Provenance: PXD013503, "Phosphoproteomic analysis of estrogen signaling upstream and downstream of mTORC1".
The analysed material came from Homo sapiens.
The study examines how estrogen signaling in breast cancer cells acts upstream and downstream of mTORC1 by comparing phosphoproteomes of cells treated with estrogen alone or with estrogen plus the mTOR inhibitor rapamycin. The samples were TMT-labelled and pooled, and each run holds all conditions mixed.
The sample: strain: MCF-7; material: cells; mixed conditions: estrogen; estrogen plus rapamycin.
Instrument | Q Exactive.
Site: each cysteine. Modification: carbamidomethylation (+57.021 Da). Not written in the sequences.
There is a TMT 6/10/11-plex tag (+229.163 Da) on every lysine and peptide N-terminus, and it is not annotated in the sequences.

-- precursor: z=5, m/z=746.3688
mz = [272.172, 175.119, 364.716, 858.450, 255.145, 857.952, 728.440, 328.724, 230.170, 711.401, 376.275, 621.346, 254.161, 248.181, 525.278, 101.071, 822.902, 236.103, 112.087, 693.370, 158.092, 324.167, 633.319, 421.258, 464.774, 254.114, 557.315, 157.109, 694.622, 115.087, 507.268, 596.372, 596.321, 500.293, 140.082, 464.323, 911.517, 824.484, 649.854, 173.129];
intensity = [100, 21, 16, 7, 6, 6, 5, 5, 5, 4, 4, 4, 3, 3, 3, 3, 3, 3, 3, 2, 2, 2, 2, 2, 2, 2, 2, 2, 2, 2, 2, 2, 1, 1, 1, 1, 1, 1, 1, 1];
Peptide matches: no reliable match
Observed mass: 3726.808 Da